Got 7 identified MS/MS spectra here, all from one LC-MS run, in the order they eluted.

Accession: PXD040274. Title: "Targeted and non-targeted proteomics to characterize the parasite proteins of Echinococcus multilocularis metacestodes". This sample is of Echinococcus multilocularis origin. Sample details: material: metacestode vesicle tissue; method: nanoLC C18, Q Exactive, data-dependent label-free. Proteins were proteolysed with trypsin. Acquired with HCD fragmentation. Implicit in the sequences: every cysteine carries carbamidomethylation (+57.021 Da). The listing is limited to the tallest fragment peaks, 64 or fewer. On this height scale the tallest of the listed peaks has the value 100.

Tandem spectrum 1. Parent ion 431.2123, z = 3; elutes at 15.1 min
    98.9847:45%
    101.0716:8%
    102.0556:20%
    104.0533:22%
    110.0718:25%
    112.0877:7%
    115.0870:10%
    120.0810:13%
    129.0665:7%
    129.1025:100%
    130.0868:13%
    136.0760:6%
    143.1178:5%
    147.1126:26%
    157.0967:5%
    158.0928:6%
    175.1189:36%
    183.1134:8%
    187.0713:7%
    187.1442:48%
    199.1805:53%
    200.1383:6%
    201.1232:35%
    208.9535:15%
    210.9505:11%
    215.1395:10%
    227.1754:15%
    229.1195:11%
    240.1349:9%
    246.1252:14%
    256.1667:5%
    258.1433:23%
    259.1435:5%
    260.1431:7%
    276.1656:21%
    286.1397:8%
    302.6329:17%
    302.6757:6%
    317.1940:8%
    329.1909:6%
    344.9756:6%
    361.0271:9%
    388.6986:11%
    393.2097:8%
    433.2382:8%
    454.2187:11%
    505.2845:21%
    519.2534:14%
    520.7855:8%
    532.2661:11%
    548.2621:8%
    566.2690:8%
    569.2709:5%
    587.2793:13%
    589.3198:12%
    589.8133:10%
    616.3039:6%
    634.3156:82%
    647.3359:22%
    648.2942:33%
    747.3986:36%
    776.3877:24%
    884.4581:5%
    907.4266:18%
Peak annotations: 175.1189 [y_1]; 276.1656 [y_2]; 519.2534 [y_4]; 648.2942 [y_5]; 776.3877 [y_6]; 388.6986 [y_6++]; 907.4266 [y_7]; 454.2187 [y_7++]; 532.2661 [y_9++]; 229.1195 [b_2]; 286.1397 [b_3]; 158.0928 [y_1-NH3]; 259.1435 [y_2-NH3]; 201.1232 [a_2]; 258.1433 [a_3]; 102.0556 [immonium E]; 104.0533 [immonium M]; 112.0877 [immonium R-NH3]
Leading candidate: VEGVMKENETR
Probability: 90%
Elemental formula: C52H90N16O20S
Precursor neutral mass: 1290.615 Da
Residues whose order the peaks leave open: V1-E2, N8-E9

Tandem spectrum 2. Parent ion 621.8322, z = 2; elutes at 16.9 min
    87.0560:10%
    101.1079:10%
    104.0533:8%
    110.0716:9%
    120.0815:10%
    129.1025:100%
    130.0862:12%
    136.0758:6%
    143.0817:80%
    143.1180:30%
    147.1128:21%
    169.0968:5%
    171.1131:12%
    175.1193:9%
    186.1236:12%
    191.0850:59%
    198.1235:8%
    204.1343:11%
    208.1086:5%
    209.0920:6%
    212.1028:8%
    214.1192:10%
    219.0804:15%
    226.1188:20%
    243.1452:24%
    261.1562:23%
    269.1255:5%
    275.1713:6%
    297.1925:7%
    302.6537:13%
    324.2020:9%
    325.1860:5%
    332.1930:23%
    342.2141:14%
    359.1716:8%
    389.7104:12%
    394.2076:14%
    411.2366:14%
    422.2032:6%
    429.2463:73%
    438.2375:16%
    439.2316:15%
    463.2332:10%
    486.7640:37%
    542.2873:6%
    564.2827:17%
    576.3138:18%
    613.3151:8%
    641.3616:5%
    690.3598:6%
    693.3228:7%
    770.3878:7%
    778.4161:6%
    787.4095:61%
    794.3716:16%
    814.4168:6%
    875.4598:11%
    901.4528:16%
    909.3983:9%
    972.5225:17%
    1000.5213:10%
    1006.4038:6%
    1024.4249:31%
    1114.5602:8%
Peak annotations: 147.1128 [y_1]; 204.1343 [y_2]; 261.1562 [y_3]; 332.1930 [y_4]; 429.2463 [y_5]; 576.3138 [y_6]; 690.3598 [y_7]; 787.4095 [y_8]; 394.2076 [y_8++]; 901.4528 [y_9]; 1000.5213 [y_10]; 1114.5602 [y_11]; 243.1452 [b_2]; 342.2141 [b_3]; 814.4168 [b_7]; 129.1025 [y_1-H2O]; 130.0862 [y_1-NH3]; 186.1236 [y_2-H2O]; 770.3878 [y_8-NH3]; 226.1188 [b_2-NH3]; 324.2020 [b_3-H2O]; 325.1860 [b_3-NH3]; 439.2316 [b_4-NH3]; 101.1079 [a_1]; 613.3151 [precursor-NH3++]; 169.0968 [internal PA]; 212.1028 [internal NP]; 214.1192 [internal NV]; 359.1716 [internal PNF]; 87.0560 [immonium N]; 120.0815 [immonium F]
Leading candidate: KNVNPNFPAGGK
Probability: 99%
Elemental formula: C55H87N17O16
Precursor neutral mass: 1241.650 Da
Residues whose order the peaks leave open: none
Another precursor seems to contribute: SMDDTETMGGAK, charge 2, m/z 621.75; its peaks: 219.0804 [b_2]; 275.1713 [y_3]; 463.2332 [y_5]; 564.2827 [y_6]; 693.3228 [y_7]; 794.3716 [y_8]; 909.3983 [y_9]; 1024.4249 [y_10]

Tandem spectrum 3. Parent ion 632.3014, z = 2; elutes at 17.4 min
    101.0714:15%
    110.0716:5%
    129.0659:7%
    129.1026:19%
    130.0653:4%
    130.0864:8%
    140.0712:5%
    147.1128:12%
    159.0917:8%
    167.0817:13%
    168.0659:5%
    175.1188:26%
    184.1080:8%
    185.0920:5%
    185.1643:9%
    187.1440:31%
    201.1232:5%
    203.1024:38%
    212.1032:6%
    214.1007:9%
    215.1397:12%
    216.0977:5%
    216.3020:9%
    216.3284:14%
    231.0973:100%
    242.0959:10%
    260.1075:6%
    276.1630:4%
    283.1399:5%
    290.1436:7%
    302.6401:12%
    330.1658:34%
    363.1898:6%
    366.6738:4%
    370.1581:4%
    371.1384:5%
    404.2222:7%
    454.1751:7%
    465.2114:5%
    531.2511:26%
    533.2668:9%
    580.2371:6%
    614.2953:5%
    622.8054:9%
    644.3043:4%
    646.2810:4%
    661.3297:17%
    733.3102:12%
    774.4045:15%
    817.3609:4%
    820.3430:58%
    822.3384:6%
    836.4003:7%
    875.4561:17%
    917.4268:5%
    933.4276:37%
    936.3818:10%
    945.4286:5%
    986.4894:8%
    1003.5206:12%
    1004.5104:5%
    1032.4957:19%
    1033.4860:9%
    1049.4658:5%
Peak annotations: 147.1128 [y_1]; 465.2114 [y_4]; 580.2371 [y_5]; 822.3384 [y_7]; 936.3818 [y_8]; 1049.4658 [y_9]; 215.1397 [b_2]; 129.1026 [y_1-H2O]; 130.0864 [y_1-NH3]; 187.1440 [a_2]; 101.0714 [immonium Q]
Leading candidate: TLLNNQDGCTK
Probability: 90%
Elemental formula: C50H86N16O20S
Precursor neutral mass: 1262.588 Da
Residues whose order the peaks leave open: T1-L2, N5-Q6, G8-T10

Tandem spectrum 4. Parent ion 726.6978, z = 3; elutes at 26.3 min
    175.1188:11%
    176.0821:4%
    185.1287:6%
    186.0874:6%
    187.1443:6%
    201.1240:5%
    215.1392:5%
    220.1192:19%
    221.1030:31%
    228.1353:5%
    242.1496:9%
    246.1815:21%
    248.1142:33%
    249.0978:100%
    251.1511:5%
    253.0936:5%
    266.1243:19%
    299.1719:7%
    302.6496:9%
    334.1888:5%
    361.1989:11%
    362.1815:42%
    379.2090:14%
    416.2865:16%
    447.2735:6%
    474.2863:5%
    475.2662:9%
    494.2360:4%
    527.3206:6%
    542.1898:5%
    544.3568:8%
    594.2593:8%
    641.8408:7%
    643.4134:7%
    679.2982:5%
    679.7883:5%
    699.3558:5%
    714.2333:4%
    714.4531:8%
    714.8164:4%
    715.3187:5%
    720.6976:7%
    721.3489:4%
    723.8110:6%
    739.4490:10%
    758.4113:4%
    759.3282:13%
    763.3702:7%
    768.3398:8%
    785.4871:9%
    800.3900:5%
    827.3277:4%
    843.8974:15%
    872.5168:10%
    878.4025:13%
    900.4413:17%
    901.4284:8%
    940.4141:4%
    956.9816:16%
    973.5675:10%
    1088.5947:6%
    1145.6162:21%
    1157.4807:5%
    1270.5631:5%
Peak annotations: 246.1815 [y_2]; 416.2865 [y_4]; 643.4134 [y_6]; 714.4531 [y_7]; 785.4871 [y_8]; 872.5168 [y_9]; 973.5675 [y_10]; 1088.5947 [y_11]; 1145.6162 [y_12]; 641.8408 [y_13++]; 699.3558 [y_14++]; 800.3900 [y_16++]; 843.8974 [y_17++]; 900.4413 [y_18++]; 956.9816 [y_19++]; 266.1243 [b_2]; 379.2090 [b_3]; 768.3398 [b_15++]; 527.3206 [y_5-NH3]; 248.1142 [b_2-H2O]; 249.0978 [b_2-NH3]; 361.1989 [b_3-H2O]; 362.1815 [b_3-NH3]; 474.2863 [b_4-H2O]; 475.2662 [b_4-NH3]; 763.3702 [b_7-H2O]; 878.4025 [b_8-H2O]; 594.2593 [b_11-H2O++]; 723.8110 [b_14-H2O++]; 759.3282 [b_15-H2O++]; 720.6976 [precursor-H2O+++]; 186.0874 [internal QG]; 201.1240 [internal LS]; 228.1353 [internal VQ]; 242.1496 [internal AAV]; 251.1511 [internal HL]; 253.0936 [internal DH]; 299.1719 [internal AVQ]
Leading candidate: QHLLSSDDHGDTSAAVQGLVK
Probability: 99%
Elemental formula: C91H148N28O34
Precursor neutral mass: 2177.072 Da
Residues whose order the peaks leave open: Q1-H2, S6-D7, V16-Q17, G18-L19, V20-K21

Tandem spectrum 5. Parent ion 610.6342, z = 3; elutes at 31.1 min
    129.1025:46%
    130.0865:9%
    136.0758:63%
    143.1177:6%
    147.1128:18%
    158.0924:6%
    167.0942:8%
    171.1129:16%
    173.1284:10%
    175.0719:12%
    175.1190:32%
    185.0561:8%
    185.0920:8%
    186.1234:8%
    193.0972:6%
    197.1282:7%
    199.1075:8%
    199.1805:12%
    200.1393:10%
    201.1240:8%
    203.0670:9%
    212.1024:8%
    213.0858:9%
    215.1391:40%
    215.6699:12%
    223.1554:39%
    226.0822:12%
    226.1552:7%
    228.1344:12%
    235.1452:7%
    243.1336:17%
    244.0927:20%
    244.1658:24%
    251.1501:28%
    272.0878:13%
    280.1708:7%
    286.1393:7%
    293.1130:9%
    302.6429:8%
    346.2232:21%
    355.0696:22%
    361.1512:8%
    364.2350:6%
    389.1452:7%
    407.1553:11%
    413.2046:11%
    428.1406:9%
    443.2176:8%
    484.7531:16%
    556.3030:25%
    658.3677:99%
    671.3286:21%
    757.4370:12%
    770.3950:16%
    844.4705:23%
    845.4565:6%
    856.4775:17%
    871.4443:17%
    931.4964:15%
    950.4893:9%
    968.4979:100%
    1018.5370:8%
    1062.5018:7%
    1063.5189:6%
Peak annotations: 175.1190 [y_1]; 443.2176 [y_3]; 556.3030 [y_4]; 671.3286 [y_5]; 770.3950 [y_6]; 871.4443 [y_7]; 968.4979 [y_8]; 484.7531 [y_8++]; 243.1336 [b_2]; 158.0924 [y_1-NH3]; 950.4893 [y_8-H2O]; 215.1391 [a_2]; 226.0822 [internal EGG-H2O]; 244.0927 [internal EGG]; 389.1452 [internal YEN-H2O]; 407.1553 [internal YEN]; 413.2046 [internal PTVD]; 136.0758 [immonium Y]
Leading candidate: LEGGYENVPTVDIHMR
Probability: 99%
Elemental formula: C79H124N22O26S
Precursor neutral mass: 1828.881 Da
Residues whose order the peaks leave open: L1-E2, G3-V8, H14-M15

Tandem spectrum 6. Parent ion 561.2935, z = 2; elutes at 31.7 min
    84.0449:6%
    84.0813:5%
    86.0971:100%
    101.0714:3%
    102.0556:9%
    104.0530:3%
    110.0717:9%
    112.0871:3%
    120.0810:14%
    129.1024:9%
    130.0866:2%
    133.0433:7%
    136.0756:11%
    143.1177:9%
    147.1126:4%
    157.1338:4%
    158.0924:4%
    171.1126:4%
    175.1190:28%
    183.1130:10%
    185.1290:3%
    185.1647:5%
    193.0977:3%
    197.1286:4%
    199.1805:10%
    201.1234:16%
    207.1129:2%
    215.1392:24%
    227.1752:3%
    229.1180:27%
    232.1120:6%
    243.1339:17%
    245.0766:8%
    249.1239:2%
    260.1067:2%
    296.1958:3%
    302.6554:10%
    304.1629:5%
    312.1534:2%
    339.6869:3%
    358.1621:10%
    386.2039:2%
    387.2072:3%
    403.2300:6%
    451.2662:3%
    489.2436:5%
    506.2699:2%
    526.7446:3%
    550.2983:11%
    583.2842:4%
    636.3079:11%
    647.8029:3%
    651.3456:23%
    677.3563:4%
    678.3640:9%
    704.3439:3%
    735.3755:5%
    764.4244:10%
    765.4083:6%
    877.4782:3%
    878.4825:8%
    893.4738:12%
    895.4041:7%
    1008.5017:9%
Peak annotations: 175.1190 [y_1]; 304.1629 [y_2]; 403.2300 [y_3]; 550.2983 [y_4]; 651.3456 [y_5]; 764.4244 [y_6]; 893.4738 [y_7]; 1008.5017 [y_8]; 229.1180 [b_2]; 358.1621 [b_3]; 158.0924 [y_1-NH3]; 386.2039 [y_3-NH3]; 201.1234 [a_2]; 197.1286 [internal LT-H2O]; 215.1392 [internal LT]; 243.1339 [internal EL]; 245.0766 [internal DE]; 249.1239 [internal TF]; 84.0449 [immonium E-H2O]; 86.0971 [immonium L/I]; 102.0556 [immonium E]; 112.0871 [immonium R-NH3]; 120.0810 [immonium F]
Leading candidate: LDELTFVER
Probability: 99%
Elemental formula: C50H80N12O17
Precursor neutral mass: 1120.572 Da
Residues whose order the peaks leave open: none

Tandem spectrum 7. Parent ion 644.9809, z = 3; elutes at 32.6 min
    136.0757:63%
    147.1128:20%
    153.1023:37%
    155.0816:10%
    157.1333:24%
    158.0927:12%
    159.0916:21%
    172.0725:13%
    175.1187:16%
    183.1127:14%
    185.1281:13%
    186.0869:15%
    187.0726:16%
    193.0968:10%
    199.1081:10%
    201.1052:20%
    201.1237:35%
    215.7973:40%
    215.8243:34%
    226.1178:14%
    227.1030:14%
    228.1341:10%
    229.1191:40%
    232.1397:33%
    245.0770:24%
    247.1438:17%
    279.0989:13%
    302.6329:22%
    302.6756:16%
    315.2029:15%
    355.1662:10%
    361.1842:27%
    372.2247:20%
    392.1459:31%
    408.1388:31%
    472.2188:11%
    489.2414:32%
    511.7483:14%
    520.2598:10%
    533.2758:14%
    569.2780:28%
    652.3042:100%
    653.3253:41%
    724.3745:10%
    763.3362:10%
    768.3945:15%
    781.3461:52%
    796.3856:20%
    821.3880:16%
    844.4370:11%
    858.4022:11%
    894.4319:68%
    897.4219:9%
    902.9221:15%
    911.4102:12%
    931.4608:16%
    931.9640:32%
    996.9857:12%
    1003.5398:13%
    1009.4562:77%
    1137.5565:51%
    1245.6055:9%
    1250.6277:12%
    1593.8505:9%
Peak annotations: 175.1187 [y_1]; 232.1397 [y_2]; 361.1842 [y_3]; 489.2414 [y_4]; 652.3042 [y_5]; 781.3461 [y_6]; 894.4319 [y_7]; 1009.4562 [y_8]; 1137.5565 [y_9]; 569.2780 [y_9++]; 1250.6277 [y_10]; 821.3880 [y_13++]; 902.9221 [y_14++]; 796.3856 [b_6]; 520.2598 [b_8++]; 158.0927 [y_1-NH3]; 472.2188 [y_4-NH3]; 763.3362 [y_6-H2O]; 511.7483 [b_8-NH3++]; 768.3945 [a_6]; 187.0726 [internal EG]; 201.1237 [internal DL-CO]; 229.1191 [internal DL]; 245.0770 [internal DE]; 279.0989 [internal YD]; 392.1459 [internal DEF]; 408.1388 [internal YDE]; 136.0757 [immonium Y]
Leading candidate: KYDEFIKDLEYQEGR
Probability: 99%
Elemental formula: C87H129N21O29
Precursor neutral mass: 1931.921 Da
Residues whose order the peaks leave open: D3-F5